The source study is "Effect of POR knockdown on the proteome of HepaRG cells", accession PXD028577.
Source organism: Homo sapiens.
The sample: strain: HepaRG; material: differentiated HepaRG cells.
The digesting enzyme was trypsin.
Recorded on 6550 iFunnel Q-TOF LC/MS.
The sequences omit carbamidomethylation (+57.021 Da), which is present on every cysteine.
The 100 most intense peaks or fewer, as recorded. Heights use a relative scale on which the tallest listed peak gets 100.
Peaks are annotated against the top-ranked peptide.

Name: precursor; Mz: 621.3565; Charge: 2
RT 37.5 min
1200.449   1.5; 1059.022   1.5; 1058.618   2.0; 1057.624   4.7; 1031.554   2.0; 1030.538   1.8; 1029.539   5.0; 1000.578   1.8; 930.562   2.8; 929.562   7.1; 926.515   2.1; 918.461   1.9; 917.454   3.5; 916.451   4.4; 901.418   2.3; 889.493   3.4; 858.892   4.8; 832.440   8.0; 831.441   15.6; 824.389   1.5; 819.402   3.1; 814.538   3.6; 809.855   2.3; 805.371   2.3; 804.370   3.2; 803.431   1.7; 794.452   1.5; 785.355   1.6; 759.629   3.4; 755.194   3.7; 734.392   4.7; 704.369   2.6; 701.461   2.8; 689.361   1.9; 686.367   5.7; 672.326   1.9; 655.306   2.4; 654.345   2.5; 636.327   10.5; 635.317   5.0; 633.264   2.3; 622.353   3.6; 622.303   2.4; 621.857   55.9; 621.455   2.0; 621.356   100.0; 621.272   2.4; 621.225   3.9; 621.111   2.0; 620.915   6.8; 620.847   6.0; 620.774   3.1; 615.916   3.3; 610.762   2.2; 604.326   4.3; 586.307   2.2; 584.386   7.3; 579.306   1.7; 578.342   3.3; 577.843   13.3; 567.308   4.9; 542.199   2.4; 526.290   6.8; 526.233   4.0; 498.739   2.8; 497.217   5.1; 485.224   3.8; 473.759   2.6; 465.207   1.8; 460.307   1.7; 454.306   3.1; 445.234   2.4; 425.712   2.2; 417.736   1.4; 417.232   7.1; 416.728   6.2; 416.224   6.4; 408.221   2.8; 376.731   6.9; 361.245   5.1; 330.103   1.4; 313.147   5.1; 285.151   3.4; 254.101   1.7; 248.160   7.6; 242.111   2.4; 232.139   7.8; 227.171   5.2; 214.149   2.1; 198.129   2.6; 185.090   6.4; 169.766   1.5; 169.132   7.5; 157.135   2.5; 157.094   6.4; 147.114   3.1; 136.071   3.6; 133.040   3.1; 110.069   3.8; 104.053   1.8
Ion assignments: 147.114 = y_1 +K; 248.160 = y_2 +T; 361.245 = y_3 +L; 460.307 = y_4 +V; 701.461 = y_6 +LQ; 814.538 = y_7 +L; 929.562 = y_8 +D; 1057.624 = y_10 +GA; 577.843 = y_11(2+) +P; 185.090 = b_2 +SP; 242.111 = b_3 +G; 313.147 = b_4 +A; 654.345 = b_7 +DLL; 636.327 = b_7-H2O; 157.094 = a_2; 621.356 = prec(2+); 578.342 = y_11(2+)+i; 621.857 = prec(2+)+i; 622.353 = prec(2+)+2i; 930.562 = y_8+i; 1058.618 = y_10+i
Best candidate: SPGADLLQVLTK (confidence 99%)
Calculated mass: 1240.7027 Da
Mass error: -3.4 ppm
Backbone bonds with an ion: 11 of 11
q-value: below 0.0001
Organism: Homo sapiens
Measured neutral mass: 1240.698 Da